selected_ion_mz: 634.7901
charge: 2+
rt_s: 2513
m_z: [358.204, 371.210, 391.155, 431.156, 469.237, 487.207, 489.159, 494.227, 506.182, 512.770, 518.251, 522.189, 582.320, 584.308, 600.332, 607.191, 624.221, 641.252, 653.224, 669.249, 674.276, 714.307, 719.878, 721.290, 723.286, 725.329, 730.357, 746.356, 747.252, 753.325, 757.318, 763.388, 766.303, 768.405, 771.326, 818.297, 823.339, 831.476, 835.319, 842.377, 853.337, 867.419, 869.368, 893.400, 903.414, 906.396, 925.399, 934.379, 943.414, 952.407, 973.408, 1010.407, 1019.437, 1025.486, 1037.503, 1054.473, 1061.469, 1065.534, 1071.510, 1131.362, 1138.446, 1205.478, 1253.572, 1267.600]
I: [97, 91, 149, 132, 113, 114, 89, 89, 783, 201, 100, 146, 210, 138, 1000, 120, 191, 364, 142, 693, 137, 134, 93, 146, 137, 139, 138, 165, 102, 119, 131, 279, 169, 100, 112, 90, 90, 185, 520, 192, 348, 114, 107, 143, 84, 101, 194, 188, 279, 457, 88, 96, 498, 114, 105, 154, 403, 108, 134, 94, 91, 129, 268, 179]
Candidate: NEFDYPSVGQL
Match confidence: 99%
Modifications: none | Mass error: -5.1 ppm | Share of listed intensity explained: 45% | Backbone bonds with an ion: 7 of 10 | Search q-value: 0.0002 | Protein: Integrin beta-2 (ITGB2, P05107) | Position in protein: 297-307 | Protein's organism: Homo sapiens | Order not shown by the fragments: N1-E2, G9-L11
Explained peaks:
ion	m/z
y6	600.33
y7 +Y	763.39
y9 +FD	1025.49
b3 +NEF	391.16
b4 +D	506.18
b5 +Y	669.25
b6 +P	766.30
b7 +S	853.34
b8 +V	952.41
y6-H2O	582.32
y7-NH3	746.36
b4-NH3	489.16
b7-H2O	835.32
b8-H2O	934.38
a5	641.25
internal-PSVGQ	469.24

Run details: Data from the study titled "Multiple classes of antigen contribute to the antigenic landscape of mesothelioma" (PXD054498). Organism: Homo sapiens. Recorded for this sample: material: pleural effusion cells; clinical group: epithelioid malignant pleural mesothelioma; extract: HLA class I peptides (W6/32 immunoprecipitation). The peptides were not produced by a protease digestion step. MS instrument: Bruker Daltonics timsTOF series.